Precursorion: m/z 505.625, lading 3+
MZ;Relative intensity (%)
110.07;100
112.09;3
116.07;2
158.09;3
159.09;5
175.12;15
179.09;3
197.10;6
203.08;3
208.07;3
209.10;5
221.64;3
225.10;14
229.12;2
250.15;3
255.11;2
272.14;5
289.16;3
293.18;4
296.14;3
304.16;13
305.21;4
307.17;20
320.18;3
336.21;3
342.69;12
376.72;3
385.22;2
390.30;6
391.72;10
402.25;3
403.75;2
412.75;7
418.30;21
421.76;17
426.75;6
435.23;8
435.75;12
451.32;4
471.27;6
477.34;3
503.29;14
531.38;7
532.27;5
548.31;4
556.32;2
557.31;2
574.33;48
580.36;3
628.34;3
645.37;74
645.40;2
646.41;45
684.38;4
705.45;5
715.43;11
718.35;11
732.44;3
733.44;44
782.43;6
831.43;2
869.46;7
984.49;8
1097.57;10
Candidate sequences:
1. [TMTpro]-ILDSHAATLNR, 0.99
Modified residues: a TMTpro tag on the N-terminus
Protein's organism: Mus musculus
Specificity: one end was not made by the enzyme
Assignments:
| m/z | ion |
|---|---|
| 110.07 | immonium H |
| 112.09 | immonium R-NH3 |
| 158.09 | y1-NH3 |
| 175.12 | y1 |
| 197.10 | internal SH-CO |
| 209.10 | internal HA |
| 225.10 | internal SH |
| 229.12 | internal LD |
| 272.14 | y2-NH3 |
| 289.16 | y2 |
| 296.14 | internal SHA |
| 305.21 | intact tag |
| 385.22 | y3-NH3 |
| 390.30 | a1 |
| 391.72 | y7++ |
| 402.25 | y3 |
| 418.30 | b1 |
| 426.75 | b5-H2O++ |
| 435.23 | y8++ |
| 435.75 | b5++ |
| 471.27 | b6++ |
| 503.29 | y4 |
| 531.38 | b2 |
| 548.31 | b8-H2O++ |
| 556.32 | y5-H2O |
| 574.33 | y5 |
| 628.34 | y6-NH3 |
| 645.37 | y6 |
| 646.41 | b3 |
| 705.45 | a4 |
| 715.43 | b4-H2O |
| 733.44 | b4 |
| 782.43 | y7 |
| 869.46 | y8 |
| 984.49 | y9 |
| 1097.57 | y10 |

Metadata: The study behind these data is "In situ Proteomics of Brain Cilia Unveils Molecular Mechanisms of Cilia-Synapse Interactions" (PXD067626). This sample is of Mus musculus origin. Sample details: extract: streptavidin-enriched biotinylated proteins; fraction: fraction 5. Digestion enzyme: trypsin. The method of fragmentation was HCD.